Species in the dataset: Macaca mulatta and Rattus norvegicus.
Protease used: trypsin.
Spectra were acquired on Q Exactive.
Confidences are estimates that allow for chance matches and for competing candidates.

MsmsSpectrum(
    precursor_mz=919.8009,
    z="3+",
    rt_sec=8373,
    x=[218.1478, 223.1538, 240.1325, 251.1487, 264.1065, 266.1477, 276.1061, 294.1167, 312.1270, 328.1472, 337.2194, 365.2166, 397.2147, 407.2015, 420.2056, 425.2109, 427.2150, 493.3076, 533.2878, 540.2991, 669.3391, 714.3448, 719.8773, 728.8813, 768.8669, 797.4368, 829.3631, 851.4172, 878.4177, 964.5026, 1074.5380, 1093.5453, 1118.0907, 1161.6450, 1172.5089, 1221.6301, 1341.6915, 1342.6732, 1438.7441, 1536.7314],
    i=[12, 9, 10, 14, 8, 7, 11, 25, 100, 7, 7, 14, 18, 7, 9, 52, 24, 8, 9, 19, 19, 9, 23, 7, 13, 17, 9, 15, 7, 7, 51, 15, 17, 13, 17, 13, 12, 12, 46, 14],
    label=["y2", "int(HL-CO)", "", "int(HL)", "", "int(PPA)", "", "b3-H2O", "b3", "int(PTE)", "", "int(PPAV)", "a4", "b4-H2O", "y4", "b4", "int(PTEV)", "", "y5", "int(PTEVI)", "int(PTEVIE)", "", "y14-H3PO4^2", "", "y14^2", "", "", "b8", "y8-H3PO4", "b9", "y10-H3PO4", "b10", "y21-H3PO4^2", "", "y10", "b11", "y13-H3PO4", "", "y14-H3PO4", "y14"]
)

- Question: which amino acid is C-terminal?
  That is lysine (K).

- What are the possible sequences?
  1) SSHLPTEVIEKPPAVPVS(ph)FEISDAK (almost certain, 99%)

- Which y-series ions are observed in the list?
  y2, y4, y5, y10 and y14.

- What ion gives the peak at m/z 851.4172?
  m/z 851.4172 is b8: the first 8 residues (SSHLPTEV), charge 1+.